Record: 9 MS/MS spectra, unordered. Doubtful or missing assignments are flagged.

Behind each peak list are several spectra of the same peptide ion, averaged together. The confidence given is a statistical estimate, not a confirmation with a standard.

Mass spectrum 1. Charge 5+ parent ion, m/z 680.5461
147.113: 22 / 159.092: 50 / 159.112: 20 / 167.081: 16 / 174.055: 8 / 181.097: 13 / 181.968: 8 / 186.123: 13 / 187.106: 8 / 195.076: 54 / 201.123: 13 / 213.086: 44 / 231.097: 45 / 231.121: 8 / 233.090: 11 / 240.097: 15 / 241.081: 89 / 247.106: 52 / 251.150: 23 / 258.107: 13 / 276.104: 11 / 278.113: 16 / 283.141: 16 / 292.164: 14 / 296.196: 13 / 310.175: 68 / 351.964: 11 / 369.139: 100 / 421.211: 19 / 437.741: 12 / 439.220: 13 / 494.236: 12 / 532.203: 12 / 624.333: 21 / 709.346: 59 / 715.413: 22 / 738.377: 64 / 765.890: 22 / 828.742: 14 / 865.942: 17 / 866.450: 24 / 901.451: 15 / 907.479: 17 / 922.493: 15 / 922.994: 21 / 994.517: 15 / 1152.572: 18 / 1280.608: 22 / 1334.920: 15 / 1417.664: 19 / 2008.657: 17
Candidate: EEQYNSTYRVVSVLTVLHQDWLNGKEYK
How sure: strong, 90%
Labelled peaks: 147.11: y1, 310.18: y2, 439.22: y3, 624.33: y5, 738.38: y6, 1152.57: y9, 1280.61: y10, 1417.66: y11, 709.35: y11++, 765.89: y12++, 865.94: y14++, 922.49: y15++, 292.16: y2-H2O, 421.21: y3-H2O, 241.08: b2-H2O, 369.14: b3-H2O, 532.20: b4-H2O, 231.10: a2, 159.11: internal VS-CO, 186.12: internal GK, 187.11: internal VS, 201.12: internal TV, 240.10: internal EQ-H2O, 251.15: internal LH, 258.11: internal EQ, 278.11: internal YN, 494.24: internal LHQD, 159.09: W immonium, 866.45: y14++ isotope, 922.99: y15++ isotope

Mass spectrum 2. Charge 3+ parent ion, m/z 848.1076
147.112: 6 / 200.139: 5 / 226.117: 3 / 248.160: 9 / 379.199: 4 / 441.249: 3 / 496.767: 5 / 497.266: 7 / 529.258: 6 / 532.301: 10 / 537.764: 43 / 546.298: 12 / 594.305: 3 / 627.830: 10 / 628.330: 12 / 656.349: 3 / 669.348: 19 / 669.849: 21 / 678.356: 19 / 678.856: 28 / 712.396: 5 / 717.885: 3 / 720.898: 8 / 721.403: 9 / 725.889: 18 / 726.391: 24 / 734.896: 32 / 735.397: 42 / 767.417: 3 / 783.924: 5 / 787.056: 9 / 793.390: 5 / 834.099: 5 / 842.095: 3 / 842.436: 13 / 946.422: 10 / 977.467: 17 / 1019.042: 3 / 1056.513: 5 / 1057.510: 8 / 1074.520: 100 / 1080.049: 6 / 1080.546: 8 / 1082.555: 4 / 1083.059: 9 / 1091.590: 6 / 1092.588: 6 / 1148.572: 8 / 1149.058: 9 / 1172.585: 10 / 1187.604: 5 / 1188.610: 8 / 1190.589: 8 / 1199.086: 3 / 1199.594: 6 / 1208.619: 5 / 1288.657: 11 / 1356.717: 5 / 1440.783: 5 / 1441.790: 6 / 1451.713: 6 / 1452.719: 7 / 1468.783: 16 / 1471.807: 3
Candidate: AKGQPREPQVYTLPPSREEMTK
How sure: very strong, 99%
Labelled peaks: 147.11: y1, 248.16: y2, 379.20: y3, 793.39: y6, 977.47: y8, 1074.52: y9, 537.76: y9++, 1187.60: y10, 594.31: y10++, 1288.66: y11, 1451.71: y12, 200.14: b2, 767.42: b7, 496.77: b9++, 1091.59: b10, 546.30: b10++, 627.83: b11++, 678.36: b12++, 1468.78: b13, 734.90: b13++, 1082.56: b19++, 1056.51: y9-H2O, 669.35: b12-H2O++, 725.89: b13-H2O++, 1440.78: a13, 842.10: parent-H2O+++, 842.44: parent-NH3+++, 226.12: internal QP, 628.33: b11++ isotope, 669.85: b12-H2O++ isotope, 678.86: b12++ isotope, 726.39: b13-H2O++ isotope, 735.40: b13++ isotope, 1083.06: b19++ isotope, 1092.59: b10 isotope, 1441.79: a13 isotope, 1452.72: y12 isotope

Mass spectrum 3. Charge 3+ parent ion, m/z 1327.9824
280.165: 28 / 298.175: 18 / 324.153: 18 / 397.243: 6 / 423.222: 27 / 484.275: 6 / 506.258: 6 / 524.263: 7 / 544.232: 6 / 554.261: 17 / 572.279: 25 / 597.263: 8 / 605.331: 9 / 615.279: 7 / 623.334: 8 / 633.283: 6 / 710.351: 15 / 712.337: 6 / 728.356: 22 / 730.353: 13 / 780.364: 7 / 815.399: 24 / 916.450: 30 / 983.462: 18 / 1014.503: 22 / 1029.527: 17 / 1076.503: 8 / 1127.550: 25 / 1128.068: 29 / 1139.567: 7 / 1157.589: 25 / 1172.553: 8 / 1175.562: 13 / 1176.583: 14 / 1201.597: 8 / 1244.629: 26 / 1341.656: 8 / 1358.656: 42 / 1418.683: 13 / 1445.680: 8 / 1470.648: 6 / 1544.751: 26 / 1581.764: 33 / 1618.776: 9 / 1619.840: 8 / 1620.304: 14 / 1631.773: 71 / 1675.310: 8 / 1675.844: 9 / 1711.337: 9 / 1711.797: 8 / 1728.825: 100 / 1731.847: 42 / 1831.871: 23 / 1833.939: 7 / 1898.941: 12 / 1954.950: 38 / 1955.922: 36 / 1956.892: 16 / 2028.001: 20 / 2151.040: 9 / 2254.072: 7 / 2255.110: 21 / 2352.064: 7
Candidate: STSGGTAALGC(cam)LVKDYFPEPVTVSWNSGALTSGVHTFPA
How sure: very strong, 99%
Labelled peaks: 572.28: y5, 728.36: y7, 815.40: y8, 916.45: y9, 1029.53: y10, 1157.59: y12, 1244.63: y13, 1358.66: y14, 1544.75: y15, 1631.77: y16, 1831.87: y18, 2028.00: y20, 1014.50: y20++, 2254.07: y22, 1127.55: y22++, 1618.78: y30++, 1675.31: y31++, 633.28: b8, 1076.50: b12, 1175.56: b13, 1418.68: b15, 1581.76: b16, 1728.83: b17, 1954.95: b19, 2151.04: b21, 554.26: y5-H2O, 710.35: y7-H2O, 506.26: y10-H2O++, 1139.57: y12-H2O, 1341.66: y14-NH3, 544.23: b7-H2O, 615.28: b8-H2O, 1711.80: b17-NH3, 280.17: internal PVT-H2O, 298.18: internal PVT, 324.15: internal PEP, 397.24: internal PVTV, 423.22: internal PEPV, 484.28: internal PVTVS, 524.26: internal PEPVT, 623.33: internal PEPVTV, 1128.07: y22++ isotope, 1176.58: b13 isotope, 1955.92: b19 isotope

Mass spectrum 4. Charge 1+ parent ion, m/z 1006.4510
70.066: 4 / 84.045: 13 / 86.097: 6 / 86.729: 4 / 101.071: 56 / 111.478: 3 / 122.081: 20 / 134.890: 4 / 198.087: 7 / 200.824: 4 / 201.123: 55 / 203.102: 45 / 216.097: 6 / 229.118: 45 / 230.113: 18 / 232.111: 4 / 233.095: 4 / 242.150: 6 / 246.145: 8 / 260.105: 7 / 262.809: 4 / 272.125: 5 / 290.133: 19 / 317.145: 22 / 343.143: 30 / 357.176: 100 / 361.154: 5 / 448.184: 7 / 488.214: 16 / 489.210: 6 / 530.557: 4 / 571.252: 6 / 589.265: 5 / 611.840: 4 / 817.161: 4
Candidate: DIQMTQSPS
How sure: very strong, 99%
Labelled peaks: 203.10: y2, 290.13: y3, 229.12: b2, 357.18: b3, 488.21: b4, 589.27: b5, 272.13: y3-H2O, 571.25: b5-H2O, 201.12: a2, 198.09: internal QS-H2O, 216.10: internal QS, 230.11: internal TQ, 232.11: internal QM-CO, 233.10: internal MT, 242.15: internal IQ, 260.11: internal QM, 317.15: internal TQS, 343.14: internal QMT-H2O, 361.15: internal QMT, 448.18: internal MTQS, 489.21: internal QMTQ, 70.07: P immonium, 84.05: Q-NH3 immonium, 86.10: L/I immonium, 101.07: Q immonium

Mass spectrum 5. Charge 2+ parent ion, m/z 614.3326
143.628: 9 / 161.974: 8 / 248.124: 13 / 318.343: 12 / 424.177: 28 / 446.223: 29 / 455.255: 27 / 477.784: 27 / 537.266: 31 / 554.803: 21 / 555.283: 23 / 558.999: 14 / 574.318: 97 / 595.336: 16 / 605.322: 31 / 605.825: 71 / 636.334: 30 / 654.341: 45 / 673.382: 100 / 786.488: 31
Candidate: ESGPALVKPTQT
How sure: very strong, 99%
Labelled peaks: 248.12: y2, 446.22: y4, 574.32: y5, 673.38: y6, 477.78: y9++, 555.28: b6, 654.34: b7, 554.80: b11++, 424.18: b5-H2O, 537.27: b6-H2O, 636.33: b7-H2O, 605.32: parent-H2O++, 605.83: parent-NH3++, 455.26: internal KPTQ

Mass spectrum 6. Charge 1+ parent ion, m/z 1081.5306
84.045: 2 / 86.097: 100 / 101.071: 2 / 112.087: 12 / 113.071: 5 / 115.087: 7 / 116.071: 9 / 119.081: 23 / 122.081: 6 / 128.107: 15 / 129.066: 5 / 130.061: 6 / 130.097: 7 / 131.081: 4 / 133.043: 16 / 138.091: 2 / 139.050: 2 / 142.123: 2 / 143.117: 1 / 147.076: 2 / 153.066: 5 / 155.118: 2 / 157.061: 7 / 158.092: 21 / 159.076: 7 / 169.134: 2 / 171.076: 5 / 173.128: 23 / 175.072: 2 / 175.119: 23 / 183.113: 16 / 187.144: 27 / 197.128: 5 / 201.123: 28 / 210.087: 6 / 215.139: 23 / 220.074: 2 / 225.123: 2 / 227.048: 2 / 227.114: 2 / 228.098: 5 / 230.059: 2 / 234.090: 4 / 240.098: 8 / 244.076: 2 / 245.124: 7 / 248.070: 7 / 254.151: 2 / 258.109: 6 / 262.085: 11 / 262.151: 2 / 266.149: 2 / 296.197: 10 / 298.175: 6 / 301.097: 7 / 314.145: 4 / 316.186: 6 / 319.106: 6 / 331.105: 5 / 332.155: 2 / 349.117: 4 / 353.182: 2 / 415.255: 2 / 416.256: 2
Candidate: VTITC(cam)SASSR
How sure: strong, 90%
Labelled peaks: 175.12: y1, 262.15: y2, 201.12: b2, 415.26: b4, 173.13: a2, 298.18: internal TIT-H2O, 301.10: internal C(cam)SA-H2O, 316.19: internal TIT, 319.11: internal C(cam)SA, 331.11: internal TC(cam)S-H2O, 349.12: internal TC(cam)S, 86.10: L/I immonium, 112.09: R-NH3 immonium, 133.04: C(cam) immonium

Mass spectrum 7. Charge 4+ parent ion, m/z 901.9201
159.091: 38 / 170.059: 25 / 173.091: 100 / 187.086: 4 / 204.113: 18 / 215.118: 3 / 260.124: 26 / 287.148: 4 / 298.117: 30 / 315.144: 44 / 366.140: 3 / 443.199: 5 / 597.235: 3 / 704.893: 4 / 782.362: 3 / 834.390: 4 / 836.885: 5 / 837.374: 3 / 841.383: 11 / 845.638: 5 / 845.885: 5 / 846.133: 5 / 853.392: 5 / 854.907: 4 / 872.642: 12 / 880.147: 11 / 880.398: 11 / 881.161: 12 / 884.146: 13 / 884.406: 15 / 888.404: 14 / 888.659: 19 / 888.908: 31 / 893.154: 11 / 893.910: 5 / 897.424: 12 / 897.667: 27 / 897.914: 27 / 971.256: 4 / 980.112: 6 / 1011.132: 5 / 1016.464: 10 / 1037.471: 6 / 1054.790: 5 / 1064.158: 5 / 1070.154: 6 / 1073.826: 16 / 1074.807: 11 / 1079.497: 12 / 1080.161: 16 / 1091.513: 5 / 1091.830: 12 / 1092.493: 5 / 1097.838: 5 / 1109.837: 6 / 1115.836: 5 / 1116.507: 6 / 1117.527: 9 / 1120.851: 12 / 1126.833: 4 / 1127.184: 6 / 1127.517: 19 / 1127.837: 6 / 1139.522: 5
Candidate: WQQGNVFSC(cam)SVMHEALHNHYTQK(hex)SLSLSPG
How sure: weak, 60%
Labelled peaks: 173.09: y2, 260.12: y3, 1054.79: y27+++, 315.14: b2, 443.20: b3, 845.89: b14++, 1115.84: b27+++, 298.12: b2-NH3, 597.24: b5-NH3, 287.15: a2, 897.42: parent-H2O++++, 897.67: parent-NH3++++, 159.09: W immonium, 897.91: parent-NH3++++ isotope

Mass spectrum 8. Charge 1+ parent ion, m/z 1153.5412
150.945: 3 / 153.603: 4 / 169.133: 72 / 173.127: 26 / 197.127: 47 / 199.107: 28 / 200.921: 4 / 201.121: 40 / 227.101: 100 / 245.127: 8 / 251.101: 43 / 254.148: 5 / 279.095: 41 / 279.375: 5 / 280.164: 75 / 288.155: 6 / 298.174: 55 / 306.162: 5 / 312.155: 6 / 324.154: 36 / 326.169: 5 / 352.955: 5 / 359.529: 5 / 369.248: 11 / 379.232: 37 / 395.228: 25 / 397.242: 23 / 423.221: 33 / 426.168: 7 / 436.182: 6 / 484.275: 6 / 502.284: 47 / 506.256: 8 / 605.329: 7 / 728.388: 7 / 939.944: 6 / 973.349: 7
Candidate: DYFPEPVTVS
How sure: strong, 90%
Labelled peaks: 306.16: y3, 502.28: y5, 728.39: y7, 279.10: b2, 426.17: b3, 288.16: y3-H2O, 484.28: y5-H2O, 251.10: a2

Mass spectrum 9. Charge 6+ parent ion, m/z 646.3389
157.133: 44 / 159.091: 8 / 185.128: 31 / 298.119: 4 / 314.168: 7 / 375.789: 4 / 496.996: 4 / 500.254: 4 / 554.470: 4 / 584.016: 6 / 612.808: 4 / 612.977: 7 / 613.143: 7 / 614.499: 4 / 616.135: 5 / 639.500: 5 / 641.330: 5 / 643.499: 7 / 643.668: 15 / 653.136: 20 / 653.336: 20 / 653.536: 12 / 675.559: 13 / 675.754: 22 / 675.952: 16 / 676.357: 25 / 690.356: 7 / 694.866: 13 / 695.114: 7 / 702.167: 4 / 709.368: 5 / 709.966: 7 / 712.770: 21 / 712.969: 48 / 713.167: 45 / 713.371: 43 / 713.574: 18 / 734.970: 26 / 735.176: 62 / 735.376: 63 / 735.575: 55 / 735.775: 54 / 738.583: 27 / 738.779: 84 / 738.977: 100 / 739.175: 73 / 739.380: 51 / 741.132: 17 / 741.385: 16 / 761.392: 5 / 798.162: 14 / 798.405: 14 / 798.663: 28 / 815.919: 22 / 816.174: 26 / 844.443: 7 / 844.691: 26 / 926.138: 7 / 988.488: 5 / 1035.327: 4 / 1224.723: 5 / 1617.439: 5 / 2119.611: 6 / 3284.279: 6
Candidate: ALEWLADIWWDDKKHYNPSLKDRLTISKDTSK
How sure: weak, 60%
Labelled peaks: 185.13: b2, 314.17: b3, 500.25: b4, 761.39: b18+++, 159.09: y3-H2O++, 157.13: a2, 643.50: parent-NH3^6, 643.67: parent-NH3^6 isotope

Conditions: Fragmentation by HCD.